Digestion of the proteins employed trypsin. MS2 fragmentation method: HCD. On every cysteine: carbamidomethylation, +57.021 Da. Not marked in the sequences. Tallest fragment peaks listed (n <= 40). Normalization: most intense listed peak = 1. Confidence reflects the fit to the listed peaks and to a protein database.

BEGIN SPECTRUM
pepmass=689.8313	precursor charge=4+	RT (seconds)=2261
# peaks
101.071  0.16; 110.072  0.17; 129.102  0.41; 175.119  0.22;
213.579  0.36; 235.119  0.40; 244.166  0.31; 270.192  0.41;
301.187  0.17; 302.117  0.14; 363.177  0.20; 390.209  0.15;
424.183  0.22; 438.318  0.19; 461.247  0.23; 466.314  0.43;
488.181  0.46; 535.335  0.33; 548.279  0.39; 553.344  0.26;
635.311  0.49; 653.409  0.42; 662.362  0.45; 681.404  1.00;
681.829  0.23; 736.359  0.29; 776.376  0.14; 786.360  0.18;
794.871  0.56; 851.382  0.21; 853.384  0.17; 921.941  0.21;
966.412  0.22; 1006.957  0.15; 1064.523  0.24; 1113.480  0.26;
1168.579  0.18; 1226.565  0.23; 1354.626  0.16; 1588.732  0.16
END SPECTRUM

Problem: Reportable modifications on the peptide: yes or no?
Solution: Yes, oxidation on M9.

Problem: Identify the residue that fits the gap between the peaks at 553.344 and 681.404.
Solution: The interval measures 128.060 and matches glutamine (Q), residue mass 128.059.

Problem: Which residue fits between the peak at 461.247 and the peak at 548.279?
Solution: The two peaks differ by 87.032; this matches serine (S), residue mass 87.032.

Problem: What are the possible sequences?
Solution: {"RIPVSQPGM[+15.9949]ADPHQLFDDTSSAQSR": "99%"}

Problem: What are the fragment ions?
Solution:
  175.119 y1
  390.209 y3
  461.247 y4
  548.279 y5
  635.311 y6
  736.359 y7
  851.382 y8
  966.412 y9
  1113.480 y10
  1226.565 y11
  1354.626 y12
  1588.732 y14
  794.871 y14++
  270.192 b2
  466.314 b4
  553.344 b5
  681.404 b6
  1168.579 b11
  786.360 y14-NH3++
  535.335 b5-H2O
  438.318 a4
  653.409 a6
  235.119 PH internal
  302.117 PGM[+15.9949] internal
  363.177 PHQ internal
  488.181 PGM[+15.9949]AD internal
  101.071 Q immonium
  110.072 H immonium

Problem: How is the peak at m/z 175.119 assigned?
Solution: Peak at m/z 175.119, assigned y1: the last residue (R), charge 1+.

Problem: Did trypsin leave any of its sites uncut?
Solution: The missed-cleavage count is 1, with no cut after R1.

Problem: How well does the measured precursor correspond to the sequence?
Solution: Computed m/z 689.8319, giving -0.8 ppm error.